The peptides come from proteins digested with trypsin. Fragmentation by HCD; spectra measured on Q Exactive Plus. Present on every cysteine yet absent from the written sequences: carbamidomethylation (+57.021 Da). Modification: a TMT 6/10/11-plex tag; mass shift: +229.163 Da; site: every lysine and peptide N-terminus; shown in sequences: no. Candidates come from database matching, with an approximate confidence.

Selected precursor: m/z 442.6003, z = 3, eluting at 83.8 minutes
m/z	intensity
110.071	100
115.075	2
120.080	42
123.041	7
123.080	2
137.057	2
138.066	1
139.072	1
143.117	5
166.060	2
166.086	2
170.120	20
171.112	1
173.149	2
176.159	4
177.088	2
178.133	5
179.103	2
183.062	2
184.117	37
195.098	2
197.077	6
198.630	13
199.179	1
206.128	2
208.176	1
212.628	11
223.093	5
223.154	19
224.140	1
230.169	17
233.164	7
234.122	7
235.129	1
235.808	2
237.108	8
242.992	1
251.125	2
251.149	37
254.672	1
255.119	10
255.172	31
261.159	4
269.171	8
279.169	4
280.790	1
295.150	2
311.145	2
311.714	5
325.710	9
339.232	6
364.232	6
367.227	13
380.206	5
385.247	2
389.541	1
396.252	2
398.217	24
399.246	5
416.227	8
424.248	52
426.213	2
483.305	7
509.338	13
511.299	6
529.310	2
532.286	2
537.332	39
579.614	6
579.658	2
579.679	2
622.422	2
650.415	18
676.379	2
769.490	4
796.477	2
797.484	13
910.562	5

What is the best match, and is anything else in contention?
HGLLFLHLF (confident)

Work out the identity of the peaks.
y1: 166.086
y2: 279.169
y3: 416.227
y4: 529.310
y5: 676.379
b1: 367.227
b1^2+: 184.117
b2: 424.248
b2^2+: 212.628
b3: 537.332
b3^2+: 269.171
b4: 650.415
b4^2+: 325.710
b5: 797.484
b5^2+: 399.246
b6: 910.562
y2-H2O: 261.159
y3-H2O: 398.217
y4-H2O: 511.299
a1: 339.232
a2: 396.252
a3: 509.338
a4: 622.422
a5: 769.490
int. GL-CO: 143.117
int. GL: 171.112
int. LH-CO: 223.154
int. LH: 251.149
int. LHL: 364.232
imm H: 110.071
imm F: 120.080
tag ion: 230.169

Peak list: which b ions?
b1, b2, b3, b4, b5 and b6.

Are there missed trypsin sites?
No missed sites.

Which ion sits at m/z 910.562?
The signal at m/z 910.562 is annotated b6: the first 6 residues (HGLLFL), charge 1+.